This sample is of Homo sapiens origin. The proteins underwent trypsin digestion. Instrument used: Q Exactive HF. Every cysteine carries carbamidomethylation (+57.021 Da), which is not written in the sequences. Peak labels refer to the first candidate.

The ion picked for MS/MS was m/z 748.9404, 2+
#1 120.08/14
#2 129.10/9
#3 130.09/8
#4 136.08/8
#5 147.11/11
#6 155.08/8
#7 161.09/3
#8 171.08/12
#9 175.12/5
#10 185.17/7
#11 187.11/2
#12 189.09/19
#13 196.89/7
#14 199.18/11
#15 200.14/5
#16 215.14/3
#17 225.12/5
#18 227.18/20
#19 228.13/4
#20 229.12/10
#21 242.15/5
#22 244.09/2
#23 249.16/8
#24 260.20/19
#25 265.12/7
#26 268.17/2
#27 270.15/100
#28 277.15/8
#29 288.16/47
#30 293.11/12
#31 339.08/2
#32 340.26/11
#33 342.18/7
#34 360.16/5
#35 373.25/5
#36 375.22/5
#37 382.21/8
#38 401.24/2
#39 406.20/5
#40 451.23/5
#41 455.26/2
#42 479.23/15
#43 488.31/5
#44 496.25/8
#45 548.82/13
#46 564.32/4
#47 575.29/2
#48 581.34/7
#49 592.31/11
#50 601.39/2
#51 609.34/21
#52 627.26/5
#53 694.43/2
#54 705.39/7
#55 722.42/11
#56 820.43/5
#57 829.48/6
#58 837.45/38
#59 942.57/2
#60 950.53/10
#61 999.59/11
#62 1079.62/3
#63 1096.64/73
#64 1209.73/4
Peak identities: 147.11: y1; 260.20: y2; 375.22: y3; 488.31: y4; 601.39: y5; 829.48: y7; 942.57: y8; 999.59: y9; 1096.64: y10; 548.82: y10^2; 1209.73: y11; 189.09: b2; 288.16: b3; 401.24: b4; 129.10: y1-H2O; 130.09: y1-NH3; 1079.62: y10-NH3; 171.08: b2-H2O; 270.15: b3-H2O; 161.09: a2; 373.25: a4; 155.08: internal-PG; 187.11: internal-SV; 199.18: internal-II-CO; 200.14: internal-LN-CO; 227.18: internal-II; 228.13: internal-LN; 229.12: internal-ID; 268.17: internal-IPG; 342.18: internal-LNN; 382.21: internal-PGLN; 455.26: internal-LNNI; 496.25: internal-PGLNN; 609.34: internal-PGLNNI
Peptide: TSVIPGLNNIIDIK
How sure: very strong
Modifications: none
Molecular formula: C67H117N17O21
Theoretical neutral mass: 1495.8610 Da
Mass error: +3.5 ppm
Share of listed intensity explained: 66%
Bond coverage: 11 of 13
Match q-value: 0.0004
Protein match: BPI fold-containing family A member 1 (BPIFA1, Q9NP55)
Organism: Homo sapiens
Observed mass: 1495.866 Da
Cleavage: one end was not made by the enzyme
Residues the ladder does not order: T1-S2